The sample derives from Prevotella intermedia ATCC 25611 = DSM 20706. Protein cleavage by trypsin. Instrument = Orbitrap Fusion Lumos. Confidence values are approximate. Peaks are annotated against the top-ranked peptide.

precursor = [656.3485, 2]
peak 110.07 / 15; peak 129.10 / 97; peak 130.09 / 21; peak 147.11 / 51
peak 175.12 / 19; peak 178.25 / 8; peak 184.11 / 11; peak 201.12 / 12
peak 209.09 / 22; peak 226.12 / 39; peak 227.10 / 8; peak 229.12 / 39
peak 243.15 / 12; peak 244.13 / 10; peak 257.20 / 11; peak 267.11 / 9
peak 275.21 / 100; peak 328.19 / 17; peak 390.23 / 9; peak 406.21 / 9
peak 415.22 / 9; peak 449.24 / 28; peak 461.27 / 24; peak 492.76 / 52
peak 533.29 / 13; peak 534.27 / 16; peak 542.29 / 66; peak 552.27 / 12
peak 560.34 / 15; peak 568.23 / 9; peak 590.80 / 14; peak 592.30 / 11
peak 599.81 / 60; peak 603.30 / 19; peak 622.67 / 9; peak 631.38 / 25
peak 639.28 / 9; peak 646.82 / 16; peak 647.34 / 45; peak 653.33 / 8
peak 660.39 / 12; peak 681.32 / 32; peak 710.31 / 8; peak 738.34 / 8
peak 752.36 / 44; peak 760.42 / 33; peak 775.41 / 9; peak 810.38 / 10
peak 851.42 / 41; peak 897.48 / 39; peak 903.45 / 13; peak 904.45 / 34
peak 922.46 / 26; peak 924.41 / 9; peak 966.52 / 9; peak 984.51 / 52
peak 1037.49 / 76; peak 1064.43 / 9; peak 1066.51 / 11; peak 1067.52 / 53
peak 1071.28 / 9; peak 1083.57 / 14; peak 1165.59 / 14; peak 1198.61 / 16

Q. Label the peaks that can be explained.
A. y1 +K = 147.11 | y2 +K = 275.21 | y3 +D = 390.23 | y4 +A = 461.27 | y5 +V = 560.34 | y6 +A = 631.38 | y7 +E = 760.42 | y8 +H = 897.48 | y8^2+ = 449.24 | y9 +S = 984.51 | y9^2+ = 492.76 | y10 +V = 1083.57 | y10^2+ = 542.29 | y11 +D = 1198.61 | y11^2+ = 599.81 | b2 +ID = 229.12 | b3 +V = 328.19 | b4 +S = 415.22 | b5 +H = 552.27 | b6 +E = 681.32 | b7 +A = 752.36 | b8 +V = 851.42 | b9 +A = 922.46 | b10 +D = 1037.49 | b11 +K = 1165.59 | y1-H2O = 129.10 | y1-NH3 = 130.09 | y2-H2O = 257.20 | y10-H2O^2+ = 533.29 | y11-H2O^2+ = 590.80 | b5-H2O = 534.27 | b9-H2O = 904.45 | a2 = 201.12 | a6 = 653.33 | p-H2O^2+ = 647.34 | internal-DK = 244.13 | internal-HE = 267.11 | immonium H = 110.07

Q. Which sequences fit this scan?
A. IDVSHEAVADKK
Assignment confidence: secure, 99%
Not ruled out: none

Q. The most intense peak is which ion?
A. The annotation at m/z 275.21 is y2, which stands for the last 2 residues (KK), charge 1+.

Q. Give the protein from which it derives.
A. YfhO family protein (CTM59_03515, A0A2M8TMN2), residues 704 to 715; it is shared, with other genes numbering 12.

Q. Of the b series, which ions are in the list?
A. b2, b3, b4, b5, b6, b7, b8, b9, b10 and b11.